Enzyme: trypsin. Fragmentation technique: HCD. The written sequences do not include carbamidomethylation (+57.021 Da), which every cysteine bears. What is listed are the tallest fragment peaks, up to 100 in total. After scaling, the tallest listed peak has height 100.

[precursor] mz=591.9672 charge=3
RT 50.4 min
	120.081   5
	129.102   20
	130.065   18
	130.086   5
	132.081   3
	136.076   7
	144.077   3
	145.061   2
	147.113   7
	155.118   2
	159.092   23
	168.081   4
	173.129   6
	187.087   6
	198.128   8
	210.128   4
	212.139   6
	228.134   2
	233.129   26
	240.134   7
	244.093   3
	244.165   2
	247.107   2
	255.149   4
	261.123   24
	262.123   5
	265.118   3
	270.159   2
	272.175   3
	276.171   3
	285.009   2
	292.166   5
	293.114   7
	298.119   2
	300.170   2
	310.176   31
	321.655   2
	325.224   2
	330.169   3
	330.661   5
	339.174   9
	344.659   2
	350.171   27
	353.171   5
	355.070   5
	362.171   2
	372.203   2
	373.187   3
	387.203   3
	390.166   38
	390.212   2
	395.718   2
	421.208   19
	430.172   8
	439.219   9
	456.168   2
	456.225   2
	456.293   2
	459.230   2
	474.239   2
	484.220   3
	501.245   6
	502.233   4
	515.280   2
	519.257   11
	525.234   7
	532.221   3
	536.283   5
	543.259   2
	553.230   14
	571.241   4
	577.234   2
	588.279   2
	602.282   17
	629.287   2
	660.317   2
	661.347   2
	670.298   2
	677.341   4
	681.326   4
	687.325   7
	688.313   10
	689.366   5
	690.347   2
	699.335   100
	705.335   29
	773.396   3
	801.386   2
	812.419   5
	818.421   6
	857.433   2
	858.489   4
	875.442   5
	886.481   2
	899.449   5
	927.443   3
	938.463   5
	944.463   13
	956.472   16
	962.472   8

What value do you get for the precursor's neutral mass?
Evaluating 3 × (m/z − 1.00728) gives 1772.880 Da.

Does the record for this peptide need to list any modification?
None.

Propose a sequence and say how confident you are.
KFNEWLGSLPYEYK
Probability correct: 99%
Other candidates: none close

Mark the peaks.
120.08 = immonium F, 129.10 = y1-18, 130.09 = y1-17, 136.08 = immonium Y, 145.06 = int GS, 147.11 = y1, 159.09 = immonium W, 233.13 = int PY-28, 244.09 = int NE, 261.12 = int PY, 265.12 = int YE-28, 272.18 = int WL-28, 276.17 = b2, 292.17 = y2-18, 293.11 = int YE, 300.17 = int WL, 310.18 = y2, 344.66 = b5-17^2+, 350.17 = y5^2+, 353.17 = b5^2+, 372.20 = b3-18, 373.19 = b3-17, 390.17 = int PYE, 390.21 = b3, 421.21 = y3-18, 430.17 = int NEW, 439.22 = y3, 501.25 = b4-18, 502.23 = b4-17, 519.26 = b4, 543.26 = int NEWL, 553.23 = int PYEY, 602.28 = y4, 677.34 = a5, 681.33 = y5-18, 687.33 = b5-18, 688.31 = b5-17, 699.34 = y5, 705.34 = b5, 801.39 = b6-17, 812.42 = y6, 818.42 = b6, 857.43 = b7-18, 875.44 = b7, 899.45 = y7, 938.46 = y8-18, 944.46 = b8-18, 956.47 = y8, 962.47 = b8

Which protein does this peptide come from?
Metallophosphoesterase domain-containing protein 1 (MPPED1, O15442), residues 130 to 143.